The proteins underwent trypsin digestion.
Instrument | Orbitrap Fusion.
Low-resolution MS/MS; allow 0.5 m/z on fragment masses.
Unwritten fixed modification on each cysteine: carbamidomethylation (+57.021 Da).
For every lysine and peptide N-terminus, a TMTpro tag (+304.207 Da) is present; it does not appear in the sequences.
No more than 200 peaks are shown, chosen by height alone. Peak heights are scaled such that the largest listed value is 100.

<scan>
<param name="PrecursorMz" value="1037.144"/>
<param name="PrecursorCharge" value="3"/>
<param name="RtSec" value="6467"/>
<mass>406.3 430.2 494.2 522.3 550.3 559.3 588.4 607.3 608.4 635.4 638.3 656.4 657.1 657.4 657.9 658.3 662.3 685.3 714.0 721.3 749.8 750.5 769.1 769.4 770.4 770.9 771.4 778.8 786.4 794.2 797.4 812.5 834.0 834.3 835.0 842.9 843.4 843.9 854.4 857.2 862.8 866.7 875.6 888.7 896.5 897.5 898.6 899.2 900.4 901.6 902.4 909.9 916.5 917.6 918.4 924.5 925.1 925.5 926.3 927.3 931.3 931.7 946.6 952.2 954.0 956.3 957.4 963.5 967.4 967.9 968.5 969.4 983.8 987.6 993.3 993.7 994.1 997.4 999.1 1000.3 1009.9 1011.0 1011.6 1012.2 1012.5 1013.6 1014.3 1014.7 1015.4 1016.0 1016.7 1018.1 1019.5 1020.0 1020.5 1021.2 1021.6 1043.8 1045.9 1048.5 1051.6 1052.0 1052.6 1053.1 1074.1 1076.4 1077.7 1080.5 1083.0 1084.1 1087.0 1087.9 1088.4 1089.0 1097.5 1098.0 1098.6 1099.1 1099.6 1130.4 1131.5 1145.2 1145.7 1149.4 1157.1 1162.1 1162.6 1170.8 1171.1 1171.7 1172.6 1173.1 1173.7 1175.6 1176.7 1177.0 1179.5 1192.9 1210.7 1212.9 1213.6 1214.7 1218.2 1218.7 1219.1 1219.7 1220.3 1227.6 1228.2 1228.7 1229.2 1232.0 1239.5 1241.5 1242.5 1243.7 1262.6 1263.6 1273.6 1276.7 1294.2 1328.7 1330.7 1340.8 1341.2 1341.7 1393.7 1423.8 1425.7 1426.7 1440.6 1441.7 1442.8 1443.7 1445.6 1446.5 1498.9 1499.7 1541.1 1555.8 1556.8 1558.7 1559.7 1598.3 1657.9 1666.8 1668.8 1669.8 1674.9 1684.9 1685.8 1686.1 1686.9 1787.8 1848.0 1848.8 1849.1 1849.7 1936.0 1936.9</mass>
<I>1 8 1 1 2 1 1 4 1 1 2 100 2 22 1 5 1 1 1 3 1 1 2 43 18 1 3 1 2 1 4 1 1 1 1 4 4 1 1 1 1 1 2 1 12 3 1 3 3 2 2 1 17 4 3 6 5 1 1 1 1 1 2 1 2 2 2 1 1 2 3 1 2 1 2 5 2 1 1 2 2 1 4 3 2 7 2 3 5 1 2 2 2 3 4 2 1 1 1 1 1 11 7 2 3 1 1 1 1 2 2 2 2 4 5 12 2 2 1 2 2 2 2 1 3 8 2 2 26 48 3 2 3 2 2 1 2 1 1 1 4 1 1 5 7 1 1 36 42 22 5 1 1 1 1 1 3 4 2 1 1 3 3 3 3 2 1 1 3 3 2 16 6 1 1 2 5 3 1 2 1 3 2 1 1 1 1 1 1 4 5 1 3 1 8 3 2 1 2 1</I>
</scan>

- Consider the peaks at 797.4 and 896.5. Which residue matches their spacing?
  Subtraction gives 99.1, which matches the residue mass of valine (V) (99.1).

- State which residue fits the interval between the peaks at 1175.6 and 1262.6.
  A residue mass of 87.0, that of serine (S), matches the observed gap of 87.0.

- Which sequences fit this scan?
  1. TDFEVDSDDLGGEYSCVFLPEPTGR: confident, 99%

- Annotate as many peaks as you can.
  430.2 -> y4, 656.4 -> y6, 769.4 -> y7, 916.5 -> y8, 1175.6 -> y10, 1262.6 -> y11, 1425.7 -> y12, 1157.1 -> y21(2+), 797.4 -> b4, 896.5 -> b5, 1011.6 -> b6, 1213.6 -> b8, 1328.7 -> b9, 1441.7 -> b10, 1684.9 -> b13, 842.9 -> b13(2+), 1848.0 -> b14, 924.5 -> b14(2+), 967.9 -> b15(2+), 1097.5 -> b17(2+), 1171.1 -> b18(2+), 1227.6 -> b19(2+), 1340.8 -> b21(2+), 770.4 -> y7 isotope, 897.5 -> b5 isotope, 917.6 -> y8 isotope, 1176.7 -> y10 isotope, 1214.7 -> b8 isotope, 1426.7 -> y12 isotope, 1442.8 -> b10 isotope, 1685.8 -> b13 isotope, 1848.8 -> b14 isotope